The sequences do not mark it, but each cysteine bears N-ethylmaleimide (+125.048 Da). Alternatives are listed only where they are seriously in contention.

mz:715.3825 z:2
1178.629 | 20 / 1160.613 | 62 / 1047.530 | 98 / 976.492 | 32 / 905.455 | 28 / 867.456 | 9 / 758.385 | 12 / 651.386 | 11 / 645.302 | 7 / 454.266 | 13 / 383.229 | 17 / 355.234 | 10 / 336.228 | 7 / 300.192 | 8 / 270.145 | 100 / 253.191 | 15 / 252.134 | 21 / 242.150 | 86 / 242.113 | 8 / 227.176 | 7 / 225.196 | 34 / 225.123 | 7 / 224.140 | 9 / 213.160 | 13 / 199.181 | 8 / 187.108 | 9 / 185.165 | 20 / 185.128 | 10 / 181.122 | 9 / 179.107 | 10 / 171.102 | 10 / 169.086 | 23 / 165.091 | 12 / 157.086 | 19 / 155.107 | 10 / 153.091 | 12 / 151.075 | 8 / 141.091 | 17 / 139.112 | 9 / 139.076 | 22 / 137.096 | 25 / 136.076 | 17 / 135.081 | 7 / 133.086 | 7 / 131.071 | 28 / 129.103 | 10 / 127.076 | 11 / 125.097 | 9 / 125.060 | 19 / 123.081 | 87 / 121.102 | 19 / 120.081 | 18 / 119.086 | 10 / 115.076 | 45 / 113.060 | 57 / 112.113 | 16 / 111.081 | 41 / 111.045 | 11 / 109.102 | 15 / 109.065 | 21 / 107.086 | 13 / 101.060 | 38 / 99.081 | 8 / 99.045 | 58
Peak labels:
270.145,b2
1047.530,y8
242.150,a2
1160.613,y9
976.492,y7
905.455,y6
252.134,b2-H2O
120.081,immonium F
383.229,b3
454.266,b4
758.385,y5
355.234,a3
645.302,y4
Shortlist:
1. [Acetyl]-NIIAAFLECLR (0.75)

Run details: organism=Drosophila melanogaster. Experimental condition: strain: S2R+; material: cells; silac mix: Hakai knockdown (heavy) vs lacZ control knockdown (light), forward. Peptides were produced with trypsin as the protease. Note that the data were acquired on Q Exactive Plus with HCD fragmentation.